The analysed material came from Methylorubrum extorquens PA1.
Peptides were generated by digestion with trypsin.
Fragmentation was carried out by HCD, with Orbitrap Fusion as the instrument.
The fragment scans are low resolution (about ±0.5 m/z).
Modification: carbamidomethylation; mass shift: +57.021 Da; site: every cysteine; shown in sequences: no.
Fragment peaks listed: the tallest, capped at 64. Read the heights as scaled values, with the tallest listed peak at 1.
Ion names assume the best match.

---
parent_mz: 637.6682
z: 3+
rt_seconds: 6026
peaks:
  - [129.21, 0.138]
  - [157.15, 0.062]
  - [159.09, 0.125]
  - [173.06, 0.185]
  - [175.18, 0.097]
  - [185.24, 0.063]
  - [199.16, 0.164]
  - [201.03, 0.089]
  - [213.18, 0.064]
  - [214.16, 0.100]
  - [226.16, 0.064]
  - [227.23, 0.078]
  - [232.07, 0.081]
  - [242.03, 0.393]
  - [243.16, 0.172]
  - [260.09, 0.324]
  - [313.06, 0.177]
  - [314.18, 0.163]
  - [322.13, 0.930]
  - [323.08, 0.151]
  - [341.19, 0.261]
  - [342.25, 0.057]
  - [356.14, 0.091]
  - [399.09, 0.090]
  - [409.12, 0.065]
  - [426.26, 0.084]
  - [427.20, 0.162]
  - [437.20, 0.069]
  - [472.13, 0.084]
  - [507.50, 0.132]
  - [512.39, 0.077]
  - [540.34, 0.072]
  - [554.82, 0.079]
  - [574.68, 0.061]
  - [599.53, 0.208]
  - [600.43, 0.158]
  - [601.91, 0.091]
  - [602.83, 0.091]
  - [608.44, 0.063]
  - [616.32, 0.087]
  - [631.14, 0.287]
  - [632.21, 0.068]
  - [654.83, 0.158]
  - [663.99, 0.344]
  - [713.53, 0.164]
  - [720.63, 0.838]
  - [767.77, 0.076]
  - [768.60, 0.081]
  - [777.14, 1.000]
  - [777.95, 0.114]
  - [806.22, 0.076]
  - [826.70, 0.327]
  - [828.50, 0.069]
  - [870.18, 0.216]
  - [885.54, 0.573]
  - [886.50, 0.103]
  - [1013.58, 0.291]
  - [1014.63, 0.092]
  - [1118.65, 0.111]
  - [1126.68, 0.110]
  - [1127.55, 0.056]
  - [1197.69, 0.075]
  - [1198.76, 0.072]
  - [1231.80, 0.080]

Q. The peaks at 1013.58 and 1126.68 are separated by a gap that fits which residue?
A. Difference 113.10, in line with leucine or isoleucine (L/I) (residue mass 113.08).

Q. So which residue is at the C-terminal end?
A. It is arginine (R).

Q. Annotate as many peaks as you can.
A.
y1 +R 175.18
y2 +F 322.13
y3 +D 437.20
y5 +LY 713.53
y6 +D 828.50
y7 +G 885.54
y8 +K 1013.58
y8++ 507.50
y9 +L 1126.68
y10 +A 1197.69
y11++ +E 663.99
y12++ +L 720.63
y13++ +L 777.14
y14++ +V 826.70
y15++ +S 870.18
b2 +DG 173.06
b3 +S 260.09
b5 +VL 472.13
y1-H2O 157.15
y9-H2O++ 554.82
b3-H2O 242.03
b4-H2O 341.19
a3 232.07
y10++ or y16+++ 599.53
y7 isotope 886.50
y8 isotope 1014.63
y9 isotope 1127.55

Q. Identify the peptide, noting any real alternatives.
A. DGSVLLEALKGDLYDFR
Estimated confidence: 0.99

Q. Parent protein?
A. ABC transporter substrate-binding protein (KEC54_01460, A0AAX3WHR3), residues 289 to 305; the same sequence is also encoded elsewhere (other genes: 2).